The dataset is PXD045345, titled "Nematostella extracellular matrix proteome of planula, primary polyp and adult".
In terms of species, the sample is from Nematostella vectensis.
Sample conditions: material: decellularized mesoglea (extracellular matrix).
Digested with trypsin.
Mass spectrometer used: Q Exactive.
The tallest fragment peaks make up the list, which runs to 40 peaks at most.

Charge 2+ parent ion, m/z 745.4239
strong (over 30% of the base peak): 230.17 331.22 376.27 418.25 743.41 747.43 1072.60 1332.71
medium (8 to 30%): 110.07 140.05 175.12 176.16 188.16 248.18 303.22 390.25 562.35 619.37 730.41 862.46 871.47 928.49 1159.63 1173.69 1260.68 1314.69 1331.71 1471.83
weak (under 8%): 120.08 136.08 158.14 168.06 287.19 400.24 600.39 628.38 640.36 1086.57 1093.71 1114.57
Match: (tmt)-TSPLDQGWK(tmt) (secure)
Elemental formula: C62[13C]8H110N14[15N]2O19
Error: -0.7 ppm
Matched intensity: 65%
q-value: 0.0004
From protein: SPC3 (NEMVEDRAFT_v1g129977, A7SSI6)
Location: 407-415
Neutral mass: 1488.833 Da
Marked peaks: 230.17 [tag ion], 303.22 [a1], 331.22 [b1], 376.27 [y1], 390.25 [a2], 400.24 [b2-H2O], 418.25 [b2], 562.35 [y2], 600.39 [a4], 619.37 [y3], 628.38 [b4], 730.41 [y4-NH3], 743.41 [b5], 747.43 [y4], 862.46 [y5], 871.47 [b6], 928.49 [b7], 1072.60 [y7], 1086.57 [a8], 1114.57 [b8], 1159.63 [y8]